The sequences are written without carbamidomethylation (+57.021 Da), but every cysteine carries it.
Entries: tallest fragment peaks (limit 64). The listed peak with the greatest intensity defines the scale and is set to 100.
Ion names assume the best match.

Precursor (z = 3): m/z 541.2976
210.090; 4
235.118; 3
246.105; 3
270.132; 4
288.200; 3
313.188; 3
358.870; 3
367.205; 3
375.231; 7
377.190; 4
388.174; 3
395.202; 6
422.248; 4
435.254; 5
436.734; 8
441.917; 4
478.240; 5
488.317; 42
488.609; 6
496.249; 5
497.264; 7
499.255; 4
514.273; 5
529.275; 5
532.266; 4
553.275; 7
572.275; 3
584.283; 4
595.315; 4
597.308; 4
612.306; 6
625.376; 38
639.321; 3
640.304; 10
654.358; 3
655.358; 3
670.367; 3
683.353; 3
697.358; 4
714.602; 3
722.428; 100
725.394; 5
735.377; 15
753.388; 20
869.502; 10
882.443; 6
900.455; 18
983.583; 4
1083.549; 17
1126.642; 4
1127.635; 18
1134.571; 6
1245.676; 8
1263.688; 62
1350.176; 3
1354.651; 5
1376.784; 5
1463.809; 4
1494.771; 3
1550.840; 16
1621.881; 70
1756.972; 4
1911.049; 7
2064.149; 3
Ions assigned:
y2+ 288.200
y3+ 375.231
y4+ 488.317
y5+ 625.376
y5++ 313.188
y6+ 722.428
y7+ 869.502
y7++ 435.254
y10+ 1126.642
y11+ 1263.688
y12+ 1376.784
y13+ 1463.809
y13+++ 488.609
y14+ 1550.840
b3+ 246.105
b5+ 496.249
b6+ 553.275
b7+ 640.304
b8+ 753.388
b9+ 900.455
b10++ 499.255
b11+ 1134.571
y11-H2O+ 1245.676
b5-H2O+ 478.240
b8-H2O+ 735.377
b9-H2O+ 882.443
a7+ 612.306
a8+ 725.394
precursor+ 1621.881
int. PH 235.118
int. SLHG 395.202
Peptide matches:
* ASSLHGSLFPHLSLR	0.99
Formula: C73H116N22O20
Precursor mass error: -1.6 ppm
Matched intensity: 76%
Bond coverage: 13 of 14
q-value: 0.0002
Organism: Mus musculus
Residues whose order the peaks leave open: L14-R15

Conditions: Sample source (organism): Mus musculus. The sample: treatment: proximity-dependent biotinylation of Lima1 interactors; extract: anti-biotin antibody enrichment of biotinylated peptides. Digestion of the proteins employed trypsin. Instrument | timsTOF Pro. Multiply charged fragments may be listed at their singly charged m/z, since the data were charge-deconvoluted.